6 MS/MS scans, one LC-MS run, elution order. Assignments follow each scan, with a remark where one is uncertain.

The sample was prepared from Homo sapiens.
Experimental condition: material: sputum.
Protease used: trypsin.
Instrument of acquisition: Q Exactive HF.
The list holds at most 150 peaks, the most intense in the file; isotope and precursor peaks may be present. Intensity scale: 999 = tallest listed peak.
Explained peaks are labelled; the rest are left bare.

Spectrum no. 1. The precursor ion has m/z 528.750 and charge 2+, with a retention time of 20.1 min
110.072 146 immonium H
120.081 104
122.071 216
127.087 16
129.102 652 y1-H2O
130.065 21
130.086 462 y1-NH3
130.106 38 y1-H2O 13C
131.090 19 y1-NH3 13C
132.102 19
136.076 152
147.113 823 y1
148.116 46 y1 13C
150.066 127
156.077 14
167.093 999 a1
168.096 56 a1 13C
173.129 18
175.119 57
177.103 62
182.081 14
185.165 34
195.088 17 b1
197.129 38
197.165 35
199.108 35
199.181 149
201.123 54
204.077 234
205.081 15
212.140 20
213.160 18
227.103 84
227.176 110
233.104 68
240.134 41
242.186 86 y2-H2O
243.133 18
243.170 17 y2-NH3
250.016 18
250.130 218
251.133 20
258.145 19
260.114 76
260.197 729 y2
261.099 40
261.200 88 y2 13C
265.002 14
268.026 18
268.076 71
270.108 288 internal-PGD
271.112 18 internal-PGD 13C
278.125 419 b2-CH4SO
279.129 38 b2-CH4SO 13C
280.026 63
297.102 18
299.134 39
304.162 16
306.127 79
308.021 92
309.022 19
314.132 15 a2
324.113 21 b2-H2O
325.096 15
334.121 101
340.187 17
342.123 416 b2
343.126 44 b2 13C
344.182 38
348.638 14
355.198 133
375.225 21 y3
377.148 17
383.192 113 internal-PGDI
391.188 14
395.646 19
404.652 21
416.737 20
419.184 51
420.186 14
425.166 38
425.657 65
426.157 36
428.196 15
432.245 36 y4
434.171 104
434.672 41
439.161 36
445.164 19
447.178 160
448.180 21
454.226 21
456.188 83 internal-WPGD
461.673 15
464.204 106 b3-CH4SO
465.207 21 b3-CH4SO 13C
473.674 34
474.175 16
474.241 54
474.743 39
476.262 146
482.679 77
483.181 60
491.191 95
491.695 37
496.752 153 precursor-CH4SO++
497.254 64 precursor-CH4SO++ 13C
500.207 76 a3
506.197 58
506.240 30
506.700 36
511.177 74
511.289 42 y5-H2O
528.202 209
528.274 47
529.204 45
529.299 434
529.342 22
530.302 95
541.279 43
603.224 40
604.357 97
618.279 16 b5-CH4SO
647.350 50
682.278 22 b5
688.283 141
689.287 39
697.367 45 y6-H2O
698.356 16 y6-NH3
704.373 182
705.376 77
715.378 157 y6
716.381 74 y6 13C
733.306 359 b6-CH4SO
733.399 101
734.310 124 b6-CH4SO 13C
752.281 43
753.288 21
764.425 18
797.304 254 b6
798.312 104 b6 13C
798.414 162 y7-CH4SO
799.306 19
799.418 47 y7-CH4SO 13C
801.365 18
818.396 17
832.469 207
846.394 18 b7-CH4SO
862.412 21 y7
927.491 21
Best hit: [+57.0215]-HM[+15.9949]WPGDIK (confidence 70%); else H[+57.0215]M[+15.9949]WPGDIK (confidence 15%)

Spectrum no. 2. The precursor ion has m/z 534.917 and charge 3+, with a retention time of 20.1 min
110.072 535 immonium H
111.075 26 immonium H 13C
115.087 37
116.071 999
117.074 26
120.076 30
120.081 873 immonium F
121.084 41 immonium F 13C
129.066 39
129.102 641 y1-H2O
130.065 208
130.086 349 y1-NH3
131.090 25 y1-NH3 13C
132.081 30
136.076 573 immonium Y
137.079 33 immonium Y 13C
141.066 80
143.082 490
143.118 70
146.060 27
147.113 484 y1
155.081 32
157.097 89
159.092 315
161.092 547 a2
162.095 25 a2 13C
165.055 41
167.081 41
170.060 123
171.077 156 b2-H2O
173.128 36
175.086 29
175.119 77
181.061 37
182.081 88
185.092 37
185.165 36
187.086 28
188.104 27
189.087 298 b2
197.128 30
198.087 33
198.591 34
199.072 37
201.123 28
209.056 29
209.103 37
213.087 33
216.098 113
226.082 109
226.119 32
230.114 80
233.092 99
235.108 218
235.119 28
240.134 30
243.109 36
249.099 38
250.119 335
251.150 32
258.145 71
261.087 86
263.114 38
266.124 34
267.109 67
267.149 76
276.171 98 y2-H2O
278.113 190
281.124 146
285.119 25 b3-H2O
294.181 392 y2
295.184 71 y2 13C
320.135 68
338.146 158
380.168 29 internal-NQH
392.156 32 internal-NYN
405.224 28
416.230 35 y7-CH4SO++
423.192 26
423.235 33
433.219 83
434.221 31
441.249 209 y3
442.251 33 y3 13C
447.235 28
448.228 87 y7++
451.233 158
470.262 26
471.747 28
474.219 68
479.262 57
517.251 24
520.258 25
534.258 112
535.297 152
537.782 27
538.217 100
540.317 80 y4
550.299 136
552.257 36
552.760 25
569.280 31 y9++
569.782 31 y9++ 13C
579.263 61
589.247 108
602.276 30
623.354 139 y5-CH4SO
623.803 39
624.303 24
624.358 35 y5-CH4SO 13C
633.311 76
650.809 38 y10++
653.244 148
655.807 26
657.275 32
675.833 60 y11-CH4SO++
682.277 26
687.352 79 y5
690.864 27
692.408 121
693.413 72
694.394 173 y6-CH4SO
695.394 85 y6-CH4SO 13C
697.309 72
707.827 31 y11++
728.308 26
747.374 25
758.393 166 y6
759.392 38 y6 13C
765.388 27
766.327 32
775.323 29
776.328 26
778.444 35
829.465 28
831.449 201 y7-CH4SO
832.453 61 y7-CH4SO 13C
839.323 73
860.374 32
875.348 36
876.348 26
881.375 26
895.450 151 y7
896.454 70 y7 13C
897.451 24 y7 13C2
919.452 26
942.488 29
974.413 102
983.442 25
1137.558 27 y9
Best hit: STNYNQHAM[+15.9949]VFFK (confidence 99%)
Backbone bonds with an ion: 10 of 12

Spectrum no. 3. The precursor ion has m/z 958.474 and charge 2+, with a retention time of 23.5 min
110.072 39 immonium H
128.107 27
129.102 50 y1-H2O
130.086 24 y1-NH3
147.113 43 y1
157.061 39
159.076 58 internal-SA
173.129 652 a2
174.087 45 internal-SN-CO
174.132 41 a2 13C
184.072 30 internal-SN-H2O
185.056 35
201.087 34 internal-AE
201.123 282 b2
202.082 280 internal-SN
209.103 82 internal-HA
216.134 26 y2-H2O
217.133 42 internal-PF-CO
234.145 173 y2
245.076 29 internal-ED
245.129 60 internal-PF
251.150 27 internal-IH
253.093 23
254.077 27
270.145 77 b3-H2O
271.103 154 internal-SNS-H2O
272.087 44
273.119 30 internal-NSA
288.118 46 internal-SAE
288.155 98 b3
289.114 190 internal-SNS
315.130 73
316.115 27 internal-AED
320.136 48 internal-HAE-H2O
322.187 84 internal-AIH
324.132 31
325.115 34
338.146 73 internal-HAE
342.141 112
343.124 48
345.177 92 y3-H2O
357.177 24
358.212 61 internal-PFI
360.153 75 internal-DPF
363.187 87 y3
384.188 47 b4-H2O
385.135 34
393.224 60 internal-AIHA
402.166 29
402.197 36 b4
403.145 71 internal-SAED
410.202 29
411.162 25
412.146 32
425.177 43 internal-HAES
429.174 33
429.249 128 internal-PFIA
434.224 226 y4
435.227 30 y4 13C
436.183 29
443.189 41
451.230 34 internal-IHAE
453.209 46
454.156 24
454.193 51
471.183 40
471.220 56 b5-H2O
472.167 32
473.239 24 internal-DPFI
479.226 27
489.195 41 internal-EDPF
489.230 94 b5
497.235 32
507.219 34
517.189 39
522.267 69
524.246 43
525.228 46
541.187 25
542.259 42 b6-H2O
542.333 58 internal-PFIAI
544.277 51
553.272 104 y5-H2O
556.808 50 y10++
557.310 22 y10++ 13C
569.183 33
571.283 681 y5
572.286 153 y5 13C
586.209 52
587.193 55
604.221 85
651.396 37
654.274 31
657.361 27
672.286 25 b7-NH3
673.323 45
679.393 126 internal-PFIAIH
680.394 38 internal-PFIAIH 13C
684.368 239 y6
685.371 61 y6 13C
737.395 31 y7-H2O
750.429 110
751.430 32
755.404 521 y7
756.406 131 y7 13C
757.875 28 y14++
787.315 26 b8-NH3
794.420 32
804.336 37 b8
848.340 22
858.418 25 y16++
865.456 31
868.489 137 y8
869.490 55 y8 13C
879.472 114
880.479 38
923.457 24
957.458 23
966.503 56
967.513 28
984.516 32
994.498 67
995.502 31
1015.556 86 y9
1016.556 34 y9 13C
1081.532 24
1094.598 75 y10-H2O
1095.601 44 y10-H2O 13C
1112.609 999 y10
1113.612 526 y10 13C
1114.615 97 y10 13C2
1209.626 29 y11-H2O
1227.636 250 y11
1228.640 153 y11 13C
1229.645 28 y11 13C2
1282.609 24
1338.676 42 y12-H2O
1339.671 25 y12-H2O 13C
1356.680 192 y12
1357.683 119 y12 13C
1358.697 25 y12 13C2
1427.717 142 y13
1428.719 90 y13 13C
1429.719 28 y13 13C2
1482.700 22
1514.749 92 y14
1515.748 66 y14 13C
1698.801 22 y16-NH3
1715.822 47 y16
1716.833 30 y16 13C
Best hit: SISNSAEDPFIAIHAESK (confidence 99%)
Backbone bonds with an ion: 16 of 17

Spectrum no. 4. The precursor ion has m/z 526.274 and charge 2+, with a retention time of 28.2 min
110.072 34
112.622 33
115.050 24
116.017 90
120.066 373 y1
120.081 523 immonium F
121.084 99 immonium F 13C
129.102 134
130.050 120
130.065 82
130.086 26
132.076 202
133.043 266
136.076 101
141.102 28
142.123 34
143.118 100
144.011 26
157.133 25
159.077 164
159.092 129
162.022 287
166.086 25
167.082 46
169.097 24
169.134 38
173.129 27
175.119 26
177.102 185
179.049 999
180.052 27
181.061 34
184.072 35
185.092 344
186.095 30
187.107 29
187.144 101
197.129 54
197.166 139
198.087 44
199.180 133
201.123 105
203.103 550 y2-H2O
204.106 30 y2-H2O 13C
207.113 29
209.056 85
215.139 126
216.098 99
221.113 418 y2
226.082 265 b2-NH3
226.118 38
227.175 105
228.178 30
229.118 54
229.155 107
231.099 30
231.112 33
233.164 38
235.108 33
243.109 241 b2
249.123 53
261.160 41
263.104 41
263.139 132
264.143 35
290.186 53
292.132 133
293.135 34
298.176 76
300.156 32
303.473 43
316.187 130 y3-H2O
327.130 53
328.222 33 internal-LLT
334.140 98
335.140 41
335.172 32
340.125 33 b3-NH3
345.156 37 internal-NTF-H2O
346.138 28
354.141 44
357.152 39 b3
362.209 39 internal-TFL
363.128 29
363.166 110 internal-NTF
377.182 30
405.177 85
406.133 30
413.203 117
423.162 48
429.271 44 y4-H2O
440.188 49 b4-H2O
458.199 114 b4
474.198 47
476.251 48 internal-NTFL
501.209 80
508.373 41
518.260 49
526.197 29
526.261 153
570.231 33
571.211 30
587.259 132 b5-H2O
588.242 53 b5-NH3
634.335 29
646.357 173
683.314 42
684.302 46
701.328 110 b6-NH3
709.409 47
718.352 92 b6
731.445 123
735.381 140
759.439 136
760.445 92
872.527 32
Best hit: NQNTFLLTT (confidence 99%)
Backbone bonds with an ion: 6 of 8

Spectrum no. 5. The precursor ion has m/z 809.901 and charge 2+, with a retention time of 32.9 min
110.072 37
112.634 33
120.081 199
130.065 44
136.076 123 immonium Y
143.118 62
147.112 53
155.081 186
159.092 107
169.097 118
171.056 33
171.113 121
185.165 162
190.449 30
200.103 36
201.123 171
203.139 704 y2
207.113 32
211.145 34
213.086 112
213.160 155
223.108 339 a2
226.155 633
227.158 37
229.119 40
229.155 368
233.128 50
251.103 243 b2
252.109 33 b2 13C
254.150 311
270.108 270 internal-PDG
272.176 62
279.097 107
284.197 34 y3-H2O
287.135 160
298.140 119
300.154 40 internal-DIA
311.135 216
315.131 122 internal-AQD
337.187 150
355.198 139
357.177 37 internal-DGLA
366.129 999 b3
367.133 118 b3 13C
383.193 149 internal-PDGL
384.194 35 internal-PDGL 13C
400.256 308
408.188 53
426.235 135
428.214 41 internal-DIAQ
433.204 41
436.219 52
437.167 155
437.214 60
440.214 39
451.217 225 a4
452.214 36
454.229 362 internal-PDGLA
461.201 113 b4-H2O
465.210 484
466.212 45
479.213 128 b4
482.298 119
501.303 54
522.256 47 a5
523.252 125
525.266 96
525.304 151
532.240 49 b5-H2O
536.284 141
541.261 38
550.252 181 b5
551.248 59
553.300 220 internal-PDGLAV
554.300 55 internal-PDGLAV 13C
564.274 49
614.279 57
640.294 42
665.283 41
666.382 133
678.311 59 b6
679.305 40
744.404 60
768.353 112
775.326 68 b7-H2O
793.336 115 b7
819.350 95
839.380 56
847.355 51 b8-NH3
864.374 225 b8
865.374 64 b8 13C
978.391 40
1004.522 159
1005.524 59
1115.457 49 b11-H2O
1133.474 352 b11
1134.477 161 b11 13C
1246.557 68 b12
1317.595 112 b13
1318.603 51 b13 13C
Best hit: SYDIAQDAPDGLAVLA (confidence 99%)
Backbone bonds with an ion: 11 of 15

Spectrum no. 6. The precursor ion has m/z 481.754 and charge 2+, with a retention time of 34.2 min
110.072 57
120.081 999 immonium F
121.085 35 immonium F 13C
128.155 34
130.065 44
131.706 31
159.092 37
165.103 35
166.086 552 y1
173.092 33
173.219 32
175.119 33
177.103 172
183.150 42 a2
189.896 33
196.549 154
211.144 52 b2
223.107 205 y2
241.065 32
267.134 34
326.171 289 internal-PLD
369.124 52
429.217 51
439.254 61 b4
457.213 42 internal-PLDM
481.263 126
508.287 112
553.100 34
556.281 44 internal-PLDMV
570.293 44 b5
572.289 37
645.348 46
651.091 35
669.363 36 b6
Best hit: IPLDMVAGF (confidence 99%)
Backbone bonds with an ion: 6 of 8